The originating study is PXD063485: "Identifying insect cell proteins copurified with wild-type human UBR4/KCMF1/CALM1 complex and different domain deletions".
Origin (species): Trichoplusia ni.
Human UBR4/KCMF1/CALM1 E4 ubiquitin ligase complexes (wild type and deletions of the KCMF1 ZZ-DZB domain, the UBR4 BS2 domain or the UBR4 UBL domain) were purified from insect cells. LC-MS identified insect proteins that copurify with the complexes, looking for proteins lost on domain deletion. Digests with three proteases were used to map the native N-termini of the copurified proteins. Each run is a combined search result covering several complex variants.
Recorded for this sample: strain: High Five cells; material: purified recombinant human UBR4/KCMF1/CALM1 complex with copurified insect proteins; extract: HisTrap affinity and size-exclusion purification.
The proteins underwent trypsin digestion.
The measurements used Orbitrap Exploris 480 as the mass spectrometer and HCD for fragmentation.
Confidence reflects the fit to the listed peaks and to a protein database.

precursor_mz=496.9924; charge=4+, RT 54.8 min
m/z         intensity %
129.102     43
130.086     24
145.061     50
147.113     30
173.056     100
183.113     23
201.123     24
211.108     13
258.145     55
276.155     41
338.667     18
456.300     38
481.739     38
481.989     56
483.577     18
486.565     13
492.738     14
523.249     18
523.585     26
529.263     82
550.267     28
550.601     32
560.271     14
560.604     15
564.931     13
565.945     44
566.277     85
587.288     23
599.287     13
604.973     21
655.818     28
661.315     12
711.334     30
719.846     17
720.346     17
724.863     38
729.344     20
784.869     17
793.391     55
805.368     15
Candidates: {"[Carbamyl]-EVQHLRTC[Carbamidomethyl]IEERDEK": "70%", "something else": "30%"}
Labelled peaks:
- y_1-H2O, 129.102
- y_1-NH3, 130.086
- a_1, 145.061
- y_1, 147.113
- b_1, 173.056
- y_2-H2O, 258.145
- y_2, 276.155
- y_5(2+), 338.667
- y_11(3+), 483.577
- precursor-NH3(4+), 492.738
- y_12(3+), 529.263
- y_14(3+), 604.973
- b_11-NH3(2+), 711.334
- b_11(2+), 719.846
- b_11(2+) iso1, 720.346
- y_11(2+), 724.863
- y_12(2+), 793.391
- y_6, 805.368